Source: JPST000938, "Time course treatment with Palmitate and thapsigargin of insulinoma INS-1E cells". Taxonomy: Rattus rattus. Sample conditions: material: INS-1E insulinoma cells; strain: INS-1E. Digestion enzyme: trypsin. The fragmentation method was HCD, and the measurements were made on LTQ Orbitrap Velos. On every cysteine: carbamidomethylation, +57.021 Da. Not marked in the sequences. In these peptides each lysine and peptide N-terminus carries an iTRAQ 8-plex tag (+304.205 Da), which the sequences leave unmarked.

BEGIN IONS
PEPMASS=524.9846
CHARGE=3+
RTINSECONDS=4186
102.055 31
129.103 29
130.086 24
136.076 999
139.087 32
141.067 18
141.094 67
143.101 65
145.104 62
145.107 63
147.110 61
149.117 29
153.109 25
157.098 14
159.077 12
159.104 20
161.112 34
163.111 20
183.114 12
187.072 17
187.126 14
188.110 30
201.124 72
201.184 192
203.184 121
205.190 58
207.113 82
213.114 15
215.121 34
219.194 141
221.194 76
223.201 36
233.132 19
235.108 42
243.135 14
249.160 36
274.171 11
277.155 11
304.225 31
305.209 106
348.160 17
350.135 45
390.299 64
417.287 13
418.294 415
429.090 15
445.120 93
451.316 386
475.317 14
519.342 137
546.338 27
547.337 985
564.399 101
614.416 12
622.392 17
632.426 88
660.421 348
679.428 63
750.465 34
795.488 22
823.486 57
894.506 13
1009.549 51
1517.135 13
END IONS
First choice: LEIYADLK, secure
Chemical formula: C59[13C]14H121N15[15N]2O20 | Monoisotopic mass: 1571.9384 Da | Precursor error: -4.1 ppm | Bonds covered: 7 of 7 | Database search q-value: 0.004
What each peak is:
102.055	imm(E)
136.076	imm(Y)
159.077	internal AD-CO
187.072	internal AD
207.113	internal YA-CO
235.108	internal YA
243.135	internal EI
249.160	internal IY-CO
277.155	internal IY
305.209	cleaved tag
350.135	internal YAD
390.299	a(1)
418.294	b(1)
451.316	y(1)
519.342	a(2)
547.337	b(2)
564.399	y(2)
632.426	a(3)
660.421	b(3)
679.428	y(3)
750.465	y(4)
795.488	a(4)
823.486	b(4)
1009.549	b(6)